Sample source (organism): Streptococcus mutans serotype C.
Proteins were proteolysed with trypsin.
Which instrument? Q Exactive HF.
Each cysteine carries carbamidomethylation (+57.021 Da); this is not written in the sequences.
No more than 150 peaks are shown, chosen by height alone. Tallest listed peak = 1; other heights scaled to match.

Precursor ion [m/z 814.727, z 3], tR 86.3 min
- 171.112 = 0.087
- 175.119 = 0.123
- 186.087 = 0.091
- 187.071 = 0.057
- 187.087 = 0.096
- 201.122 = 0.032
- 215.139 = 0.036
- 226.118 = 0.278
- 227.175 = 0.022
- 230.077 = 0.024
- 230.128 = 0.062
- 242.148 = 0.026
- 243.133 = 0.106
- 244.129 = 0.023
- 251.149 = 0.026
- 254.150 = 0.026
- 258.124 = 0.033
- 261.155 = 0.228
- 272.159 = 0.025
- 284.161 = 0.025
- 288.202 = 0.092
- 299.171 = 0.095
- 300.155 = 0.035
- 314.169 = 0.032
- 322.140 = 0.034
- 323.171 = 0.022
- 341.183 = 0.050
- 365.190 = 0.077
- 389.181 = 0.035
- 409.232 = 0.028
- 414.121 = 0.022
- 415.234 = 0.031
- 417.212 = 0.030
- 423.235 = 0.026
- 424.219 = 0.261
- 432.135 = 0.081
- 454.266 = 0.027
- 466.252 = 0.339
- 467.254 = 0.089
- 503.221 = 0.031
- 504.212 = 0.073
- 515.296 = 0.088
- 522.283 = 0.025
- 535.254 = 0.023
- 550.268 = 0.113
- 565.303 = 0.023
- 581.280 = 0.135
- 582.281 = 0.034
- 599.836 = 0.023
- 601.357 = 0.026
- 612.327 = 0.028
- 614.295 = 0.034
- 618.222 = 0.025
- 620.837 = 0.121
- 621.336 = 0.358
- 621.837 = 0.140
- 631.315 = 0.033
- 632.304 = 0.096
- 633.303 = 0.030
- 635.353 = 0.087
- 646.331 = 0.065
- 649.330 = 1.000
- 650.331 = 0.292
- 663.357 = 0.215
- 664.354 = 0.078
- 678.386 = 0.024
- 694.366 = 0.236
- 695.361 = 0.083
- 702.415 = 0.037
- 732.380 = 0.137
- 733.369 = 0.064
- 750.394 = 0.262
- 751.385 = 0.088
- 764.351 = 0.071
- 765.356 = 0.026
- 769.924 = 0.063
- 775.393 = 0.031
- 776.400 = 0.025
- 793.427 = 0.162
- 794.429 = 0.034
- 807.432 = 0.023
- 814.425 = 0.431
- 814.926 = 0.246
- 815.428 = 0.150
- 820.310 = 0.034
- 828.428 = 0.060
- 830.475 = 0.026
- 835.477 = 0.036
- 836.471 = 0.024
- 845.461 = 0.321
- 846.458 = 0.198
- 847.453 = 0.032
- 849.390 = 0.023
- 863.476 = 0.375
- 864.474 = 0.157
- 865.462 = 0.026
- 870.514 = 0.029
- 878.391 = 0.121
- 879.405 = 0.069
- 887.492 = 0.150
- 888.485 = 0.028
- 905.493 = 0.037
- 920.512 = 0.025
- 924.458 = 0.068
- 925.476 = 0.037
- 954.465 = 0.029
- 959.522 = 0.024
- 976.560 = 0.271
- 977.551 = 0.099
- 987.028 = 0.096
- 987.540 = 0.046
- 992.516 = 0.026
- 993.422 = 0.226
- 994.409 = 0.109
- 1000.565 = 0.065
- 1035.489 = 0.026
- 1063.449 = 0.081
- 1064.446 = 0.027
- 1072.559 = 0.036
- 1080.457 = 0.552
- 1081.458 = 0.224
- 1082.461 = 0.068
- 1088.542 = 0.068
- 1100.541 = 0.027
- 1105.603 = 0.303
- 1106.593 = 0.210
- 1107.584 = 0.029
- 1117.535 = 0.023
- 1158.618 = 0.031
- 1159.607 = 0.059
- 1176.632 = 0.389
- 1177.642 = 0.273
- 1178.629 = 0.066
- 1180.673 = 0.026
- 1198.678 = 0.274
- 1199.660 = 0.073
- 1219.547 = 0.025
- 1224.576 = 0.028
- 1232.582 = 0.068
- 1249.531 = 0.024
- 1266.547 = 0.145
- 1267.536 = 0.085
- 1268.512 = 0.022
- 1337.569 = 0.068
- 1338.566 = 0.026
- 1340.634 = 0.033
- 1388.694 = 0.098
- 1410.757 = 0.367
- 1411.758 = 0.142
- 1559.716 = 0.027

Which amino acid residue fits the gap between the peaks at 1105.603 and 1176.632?
The peaks are 71.029 apart, matching alanine (A) with residue mass 71.037.

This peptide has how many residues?
21 amino acid residues.

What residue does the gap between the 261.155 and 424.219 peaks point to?
The step is 163.064; tyrosine (Y) has residue mass 163.063 and matches it.

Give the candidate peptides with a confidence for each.
- NAINHLSILEAWSDNDPQYNK, probability 99%

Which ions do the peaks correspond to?
186.087  b_2
201.122  LS internal
215.139  LE-CO internal
226.118  PQ internal
227.175  IL internal
230.077  DN internal
230.128  AW-CO internal
243.133  LE internal
244.129  y_2-NH3
251.149  HL internal
258.124  AW internal
261.155  y_2
299.171  b_3
314.169  LEA internal
323.171  b_6-H2O²⁺
365.190  INH internal
389.181  PQY internal
423.235  b_8-H2O²⁺
424.219  y_3
432.135  SDND internal
503.221  PQYN internal
535.254  y_4-NH3
550.268  b_5
632.304  y_5-NH3
633.303  y_5-NH3 13C
646.331  b_6-NH3
649.330  y_5
650.331  y_5 13C
663.357  b_6
732.380  b_7-H2O
733.369  b_7-NH3
750.394  b_7
764.351  y_6
765.356  y_6 13C
835.477  a_8
845.461  b_8-H2O
846.458  b_8-H2O 13C
863.476  b_8
864.474  b_8 13C
878.391  y_7
959.522  b_9-NH3
976.560  b_9
993.422  y_8
1063.449  y_9-NH3
1064.446  y_9-NH3 13C
1080.457  y_9
1081.458  y_9 13C
1082.461  y_9 13C2
1105.603  b_10
1158.618  b_11-H2O
1159.607  b_11-NH3
1176.632  b_11
1177.642  b_11 13C
1249.531  y_10-NH3
1266.547  y_10
1337.569  y_11
1338.566  y_11 13C
Probable co-eluting peptide: VATSIYGTIKPDPTLGQTIEIAR (3+, m/z 815.45): b_2 171.112, y_1 175.119, b_3 272.159, y_6 702.415, y_7 830.475, y_8 887.492, y_11 1198.678, y_13 1410.757